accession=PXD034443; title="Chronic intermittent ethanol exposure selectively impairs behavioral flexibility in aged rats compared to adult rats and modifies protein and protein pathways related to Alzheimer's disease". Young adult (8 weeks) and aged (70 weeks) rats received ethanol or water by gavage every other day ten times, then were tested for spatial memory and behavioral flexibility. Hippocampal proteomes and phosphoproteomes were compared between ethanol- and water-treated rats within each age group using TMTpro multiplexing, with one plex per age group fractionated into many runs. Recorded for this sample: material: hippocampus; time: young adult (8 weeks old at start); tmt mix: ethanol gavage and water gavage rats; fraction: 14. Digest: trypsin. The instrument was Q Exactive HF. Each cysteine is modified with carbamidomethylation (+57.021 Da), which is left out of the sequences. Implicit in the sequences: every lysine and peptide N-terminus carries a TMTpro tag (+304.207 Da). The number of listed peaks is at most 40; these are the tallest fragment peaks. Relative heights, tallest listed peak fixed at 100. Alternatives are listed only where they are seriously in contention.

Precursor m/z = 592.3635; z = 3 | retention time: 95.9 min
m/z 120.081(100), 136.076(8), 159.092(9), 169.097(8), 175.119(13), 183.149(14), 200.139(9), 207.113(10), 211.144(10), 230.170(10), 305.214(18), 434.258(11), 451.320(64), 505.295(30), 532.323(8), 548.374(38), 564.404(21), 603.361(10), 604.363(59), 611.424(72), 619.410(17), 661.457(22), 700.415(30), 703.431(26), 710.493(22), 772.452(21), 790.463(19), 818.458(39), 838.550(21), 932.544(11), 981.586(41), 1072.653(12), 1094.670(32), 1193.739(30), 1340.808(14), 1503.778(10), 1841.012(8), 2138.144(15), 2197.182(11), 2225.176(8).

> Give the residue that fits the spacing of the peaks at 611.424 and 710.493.
Here the gap is 99.069, a match for valine (V) with its residue mass of 99.068.

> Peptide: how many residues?
Residue count: 13.

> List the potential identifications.
  EAVVSFQVPLILR (prob. 99%)

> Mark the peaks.
120.081  imm(F)
175.119  y1
183.149  int PL-CO
211.144  int PL
305.214  whole tag
434.258  b1
505.295  b2
604.363  b3
611.424  y5
703.431  b4
710.493  y6
772.452  b5-H2O
790.463  b5
838.550  y7
1072.653  y9

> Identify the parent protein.
SID1 transmembrane family member 2 (Sidt2, D3ZEH5), residues 88 to 100.

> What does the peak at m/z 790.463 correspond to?
m/z 790.463 is assigned as b5, that is, the first 5 residues (EAVVS), charge 1+.

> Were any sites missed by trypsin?
No missed cleavages.